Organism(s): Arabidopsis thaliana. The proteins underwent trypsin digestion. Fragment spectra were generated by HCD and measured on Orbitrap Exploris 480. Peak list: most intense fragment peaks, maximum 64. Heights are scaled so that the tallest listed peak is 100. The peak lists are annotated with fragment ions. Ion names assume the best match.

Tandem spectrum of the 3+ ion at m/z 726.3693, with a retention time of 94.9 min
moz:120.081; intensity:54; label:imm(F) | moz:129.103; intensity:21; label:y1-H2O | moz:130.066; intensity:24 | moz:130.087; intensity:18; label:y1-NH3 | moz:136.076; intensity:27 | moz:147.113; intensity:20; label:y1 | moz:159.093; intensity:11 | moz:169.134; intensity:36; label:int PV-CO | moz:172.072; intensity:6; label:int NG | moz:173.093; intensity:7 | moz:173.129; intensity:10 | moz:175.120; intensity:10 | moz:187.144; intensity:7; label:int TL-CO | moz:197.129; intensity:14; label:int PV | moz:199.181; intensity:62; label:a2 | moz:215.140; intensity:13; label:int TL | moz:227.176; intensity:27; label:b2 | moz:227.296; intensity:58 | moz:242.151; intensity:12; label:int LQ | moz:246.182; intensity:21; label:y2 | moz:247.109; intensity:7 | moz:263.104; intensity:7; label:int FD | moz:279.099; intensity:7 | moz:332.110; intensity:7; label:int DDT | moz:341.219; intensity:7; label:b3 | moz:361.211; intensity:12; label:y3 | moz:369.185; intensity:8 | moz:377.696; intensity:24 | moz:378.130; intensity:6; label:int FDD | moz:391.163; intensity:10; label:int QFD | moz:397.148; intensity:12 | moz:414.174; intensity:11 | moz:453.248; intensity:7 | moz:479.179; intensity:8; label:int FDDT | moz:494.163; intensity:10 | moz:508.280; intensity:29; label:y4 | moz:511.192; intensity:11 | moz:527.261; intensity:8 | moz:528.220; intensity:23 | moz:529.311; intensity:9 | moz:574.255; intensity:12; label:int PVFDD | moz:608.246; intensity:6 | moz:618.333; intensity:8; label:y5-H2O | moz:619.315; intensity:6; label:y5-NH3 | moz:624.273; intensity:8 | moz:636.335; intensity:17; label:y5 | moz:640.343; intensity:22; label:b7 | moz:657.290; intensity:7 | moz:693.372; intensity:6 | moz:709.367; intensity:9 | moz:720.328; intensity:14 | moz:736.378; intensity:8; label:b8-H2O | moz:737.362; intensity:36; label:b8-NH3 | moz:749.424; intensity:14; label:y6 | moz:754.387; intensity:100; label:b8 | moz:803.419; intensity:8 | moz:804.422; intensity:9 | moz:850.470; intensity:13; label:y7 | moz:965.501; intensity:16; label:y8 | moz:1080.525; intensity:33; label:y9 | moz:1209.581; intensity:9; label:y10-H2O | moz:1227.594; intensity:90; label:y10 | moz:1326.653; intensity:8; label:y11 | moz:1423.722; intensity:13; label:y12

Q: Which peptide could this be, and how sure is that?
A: IINGGGQNPVFDDTLQFDVK
Match confidence: confident, 99%

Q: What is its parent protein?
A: Uncharacterized protein F17J6.9 (F17J6.9, Q9C6Q0), residues 367 to 386 (shared; other genes: 5).

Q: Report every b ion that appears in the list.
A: b2, b3, b7 and b8.